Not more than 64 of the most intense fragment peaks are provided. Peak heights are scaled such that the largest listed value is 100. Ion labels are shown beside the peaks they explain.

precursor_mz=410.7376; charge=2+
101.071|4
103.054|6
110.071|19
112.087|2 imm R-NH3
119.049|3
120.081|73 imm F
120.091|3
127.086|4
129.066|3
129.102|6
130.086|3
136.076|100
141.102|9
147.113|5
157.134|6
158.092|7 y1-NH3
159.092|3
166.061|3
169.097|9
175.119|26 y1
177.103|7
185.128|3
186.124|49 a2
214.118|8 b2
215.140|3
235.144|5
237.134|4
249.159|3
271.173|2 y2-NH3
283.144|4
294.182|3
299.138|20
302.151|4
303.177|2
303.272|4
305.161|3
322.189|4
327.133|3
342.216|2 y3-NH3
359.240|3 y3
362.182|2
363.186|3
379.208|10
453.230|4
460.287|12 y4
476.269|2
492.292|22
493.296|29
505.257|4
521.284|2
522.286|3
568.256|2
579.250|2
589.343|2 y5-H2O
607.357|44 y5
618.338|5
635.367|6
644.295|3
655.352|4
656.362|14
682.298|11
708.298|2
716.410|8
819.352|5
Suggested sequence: NVFTALR, secure
Modifications: none
Formula: C37H61N11O10
Calculated monoisotopic mass: 819.4603 Da
Precursor mass error: +0.4 ppm
From protein: Dedicator of cytokinesis protein 9 (DOCK9, Q9BZ29)
Species: Homo sapiens
Measured neutral mass: 819.461 Da
Likely interfering peptide: FYVHNDMFR [z=3] - 322.19 y2, 453.23 y3, 568.26 y4, 682.30 y5, 819.35 y6

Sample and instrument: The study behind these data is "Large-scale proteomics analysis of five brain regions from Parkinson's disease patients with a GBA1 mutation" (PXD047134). The analysed material came from Homo sapiens. Sample details: material: brain tissue; clinical group: control. Protease for the digest: trypsin. Spectra were acquired by HCD fragmentation; the instrument was Q Exactive HF.